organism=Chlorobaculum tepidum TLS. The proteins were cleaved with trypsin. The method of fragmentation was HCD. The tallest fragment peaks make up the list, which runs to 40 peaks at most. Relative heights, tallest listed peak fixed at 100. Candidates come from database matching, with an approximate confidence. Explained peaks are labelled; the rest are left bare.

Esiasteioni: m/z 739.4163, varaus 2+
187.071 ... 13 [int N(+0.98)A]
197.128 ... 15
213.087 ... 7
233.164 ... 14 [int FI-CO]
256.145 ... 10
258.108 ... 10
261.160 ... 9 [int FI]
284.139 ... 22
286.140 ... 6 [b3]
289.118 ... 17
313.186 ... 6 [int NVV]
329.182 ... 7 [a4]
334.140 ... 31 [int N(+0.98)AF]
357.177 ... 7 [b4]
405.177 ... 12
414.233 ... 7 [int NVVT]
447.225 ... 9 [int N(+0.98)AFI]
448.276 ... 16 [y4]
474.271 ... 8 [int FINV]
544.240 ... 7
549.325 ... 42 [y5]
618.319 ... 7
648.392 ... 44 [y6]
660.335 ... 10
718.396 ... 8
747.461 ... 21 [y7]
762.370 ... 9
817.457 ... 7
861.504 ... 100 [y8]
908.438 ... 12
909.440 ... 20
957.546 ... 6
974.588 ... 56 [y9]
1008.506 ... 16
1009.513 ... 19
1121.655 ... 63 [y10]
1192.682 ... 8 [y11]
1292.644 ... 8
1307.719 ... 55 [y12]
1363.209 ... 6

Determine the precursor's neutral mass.
(m/z − 1.00728) × 2 = 1476.818 Da.

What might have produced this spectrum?
AVN(+0.98)AFINVVTSTLK
Reliability: near certain, 99%

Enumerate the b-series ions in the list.
b3 and b4.

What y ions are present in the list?
y4, y5, y6, y7, y8, y9, y10, y11 and y12.

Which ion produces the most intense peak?
At m/z 861.504 the ion is y8, which denotes the last 8 residues (NVVTSTLK), charge 1+.

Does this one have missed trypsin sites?
None present.